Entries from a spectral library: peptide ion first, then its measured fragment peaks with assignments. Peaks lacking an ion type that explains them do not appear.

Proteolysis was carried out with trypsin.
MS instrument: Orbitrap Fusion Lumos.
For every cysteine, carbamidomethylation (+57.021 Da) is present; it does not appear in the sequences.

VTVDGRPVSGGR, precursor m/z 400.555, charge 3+
159.113	4	int VS-CO
169.133	2	int PV-CO
173.128	23	a2+
175.119	10	y1+
183.113	4	b2-H2O+
187.108	2	int VS
197.128	2	int PV
201.123	7	b2+
214.130	3	y2-H2O+
272.133	2	y3-NH3+
329.157	3	int DGR
359.168	2	y4-NH3+
376.194	6	y4+
428.225	3	int VDGR
442.224	1	y9-NH3++
475.263	2	y5+
554.302	2	y6-H2O+
555.290	4	y6-NH3+
572.314	48	y6+
711.387	3	y7-NH3+
767.424	2	y8-H2O+
768.410	9	y8-NH3+
785.437	100	y8+
883.436	17	y9-NH3+
900.465	35	y9+
999.532	35	y10+
1082.565	4	y11-H2O+
1100.580	52	y11+
Confidence in the match: 99%

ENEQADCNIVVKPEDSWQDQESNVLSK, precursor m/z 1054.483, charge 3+
159.091	10	imm(W)
226.082	34	b2-H2O+
234.144	31	y2+
240.097	16	int EQ-H2O
244.092	28	b2+
258.108	12	int EQ
275.080	12	int CN
276.065	10	int DC
327.202	10	int NIV
342.129	19	int PED
347.228	28	y3+
355.124	36	b3-H2O+
372.151	16	int NEQ
373.135	21	b3+
388.164	19	int CNI
390.107	20	int DCN
429.160	12	int PEDS
446.298	12	y4+
461.144	13	int ADCN
483.183	16	b4-H2O+
484.169	13	b4-NH3+
503.191	26	int DCNI
554.219	19	b5-H2O+
615.239	9	int PEDSW
647.370	29	y6+
669.244	9	b6-H2O+
776.408	19	y7+
871.386	8	b15++
887.443	17	y8-NH3+
904.469	24	y8+
1019.495	42	y9+
1056.406	10	b9-H2O+
1057.397	13	b9-NH3+
1130.534	15	y10-NH3+
1147.552	23	y10+
1333.627	14	y11+
1420.668	20	y12+
1535.679	15	y13+
1744.753	18	y15-NH3+
1761.774	100	y15+
1889.875	40	y16+
Confidence in the match: 99%

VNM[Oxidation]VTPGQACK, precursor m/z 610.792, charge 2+
129.102	51	y1-H2O+
130.086	19	y1-NH3+
147.112	57	y1+
214.118	14	b2+
307.140	17	y2+
361.153	25	b3+
563.254	8	y5+
660.311	100	y6+
761.357	54	y7+
860.434	8	y8+
Confidence in the match: 99%

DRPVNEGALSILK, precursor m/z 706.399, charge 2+
129.102	15	y1-H2O+
130.086	11	y1-NH3+
147.113	22	y1+
173.129	2	int LS-CO
201.123	3	int LS
242.187	3	y2-H2O+
255.109	10	b2-NH3+
260.197	22	y2+
272.135	6	b2+
373.282	3	y3+
440.215	2	int PVNE
460.314	6	y4+
468.254	2	b4+
582.300	5	b5+
701.455	2	y7+
711.343	11	b6+
768.367	28	b7+
811.406	7	a8+
839.402	61	b8+
924.490	19	a9+
944.543	3	y9+
952.486	21	b9+
1011.524	16	a10+
1021.507	59	b10-H2O+
1039.518	68	b10+
1124.608	70	a11+
1140.661	10	y11+
1152.610	41	b11+
1237.689	22	a12+
1265.689	16	b12+
1296.768	21	y12+
1411.795	100	prec+
Confidence in the match: 99%